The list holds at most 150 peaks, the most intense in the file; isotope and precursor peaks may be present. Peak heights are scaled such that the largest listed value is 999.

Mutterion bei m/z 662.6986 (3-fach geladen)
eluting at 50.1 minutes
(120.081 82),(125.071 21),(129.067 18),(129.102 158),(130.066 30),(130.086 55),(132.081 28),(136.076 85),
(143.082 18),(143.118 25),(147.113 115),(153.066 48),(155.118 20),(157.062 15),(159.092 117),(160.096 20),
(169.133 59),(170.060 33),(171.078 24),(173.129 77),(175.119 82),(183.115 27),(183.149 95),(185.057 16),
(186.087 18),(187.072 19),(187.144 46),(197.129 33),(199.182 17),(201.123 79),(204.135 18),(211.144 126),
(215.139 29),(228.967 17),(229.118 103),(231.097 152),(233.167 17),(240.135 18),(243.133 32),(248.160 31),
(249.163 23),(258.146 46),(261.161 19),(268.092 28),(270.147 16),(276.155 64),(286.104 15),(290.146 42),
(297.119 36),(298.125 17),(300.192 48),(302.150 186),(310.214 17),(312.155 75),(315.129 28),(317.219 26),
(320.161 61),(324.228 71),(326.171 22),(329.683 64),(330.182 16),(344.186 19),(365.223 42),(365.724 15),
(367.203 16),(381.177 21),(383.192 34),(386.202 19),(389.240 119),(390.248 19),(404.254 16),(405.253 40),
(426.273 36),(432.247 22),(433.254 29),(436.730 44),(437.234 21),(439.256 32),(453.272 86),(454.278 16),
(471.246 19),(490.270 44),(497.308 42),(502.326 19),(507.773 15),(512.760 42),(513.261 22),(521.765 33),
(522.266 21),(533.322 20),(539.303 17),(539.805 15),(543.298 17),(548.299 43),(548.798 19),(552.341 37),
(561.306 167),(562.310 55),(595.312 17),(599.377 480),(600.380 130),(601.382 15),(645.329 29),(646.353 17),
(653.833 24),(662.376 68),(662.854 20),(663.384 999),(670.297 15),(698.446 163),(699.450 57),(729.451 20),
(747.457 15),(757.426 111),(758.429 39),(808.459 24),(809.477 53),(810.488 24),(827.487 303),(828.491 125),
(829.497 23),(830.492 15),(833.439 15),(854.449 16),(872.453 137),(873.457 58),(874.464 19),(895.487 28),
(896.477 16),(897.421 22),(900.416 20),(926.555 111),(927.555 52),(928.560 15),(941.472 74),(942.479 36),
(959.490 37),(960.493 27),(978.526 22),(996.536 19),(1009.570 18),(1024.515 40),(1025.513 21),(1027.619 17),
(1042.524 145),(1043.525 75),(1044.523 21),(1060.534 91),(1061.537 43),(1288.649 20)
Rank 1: KTLM(ox)APVDSTVEVPIIEK [0.99]
Elemental formula: C88H152N20O29S
Theoretical neutral mass: 1985.0755 Da
Precursor error: -0.8 ppm
Explained intensity: 59%
Bond coverage: 14 of 17
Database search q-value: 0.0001
Neutral mass: 1985.074 Da
Residues the ladder does not order: K1-M4
Peak annotations: y1 = 147.11; y2 = 276.16; y3 = 389.24; y4 = 502.33; y5 = 599.38; y5 2+ = 300.19; y6 = 698.45; y7 = 827.49; y8 = 926.56; b4 = 490.27; b5 = 561.31; b6 2+ = 329.68; b7 = 757.43; b8 = 872.45; b8 2+ = 436.73; b9 = 959.49; b10 = 1060.53; b12 = 1288.65; y1-H2O = 129.10; y1-NH3 = 130.09; y2-H2O = 258.15; y2-NH3 2+ = 130.07; y7-H2O = 809.48; b4-CH4SO = 426.27; b5-CH4SO = 497.31; b5-H2O = 543.30; b8-CH4SO = 808.46; b8-H2O = 854.45; b9-CH4SO = 895.49; b9-H2O = 941.47; b9-H2O 2+ = 471.25; b10-CH4SO = 996.54; b10-H2O = 1042.52; b10-H2O 2+ = 521.77; int PV-CO = 169.13; int TV-CO = 173.13; int PI-CO = 183.15; int TL-CO = 187.14; int PV = 197.13; int TV = 201.12; int PI = 211.14; int TL = 215.14; int VE = 229.12; int IE = 243.13; int VPI = 310.21; int PVD = 312.16; int PII = 324.23; int EVP = 326.17; int APVD = 383.19; int EVPI = 439.26; int PIIE = 453.27; b6 2+ isotope = 330.18; b8 2+ isotope = 437.23; int PIIE isotope = 454.28; b10-H2O 2+ isotope = 522.27; b5 isotope = 562.31; y5 isotope = 600.38; y5 2nd isotope = 601.38; y6 isotope = 699.45; b7 isotope = 758.43; y7-H2O isotope = 810.49; y7 isotope = 828.49; y7 2nd isotope = 829.50; b8 isotope = 873.46; b8 2nd isotope = 874.46; y8 isotope = 927.56; y8 2nd isotope = 928.56; b9-H2O isotope = 942.48; b9 isotope = 960.49; b10-H2O isotope = 1043.53; b10-H2O 2nd isotope = 1044.52; b10 isotope = 1061.54

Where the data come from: Experimental condition: organism: Metallosphaera javensis; material: whole cells; treatment: none (host monoculture). Digestion enzyme: trypsin. Spectra were recorded on Orbitrap Exploris 480 using HCD fragmentation.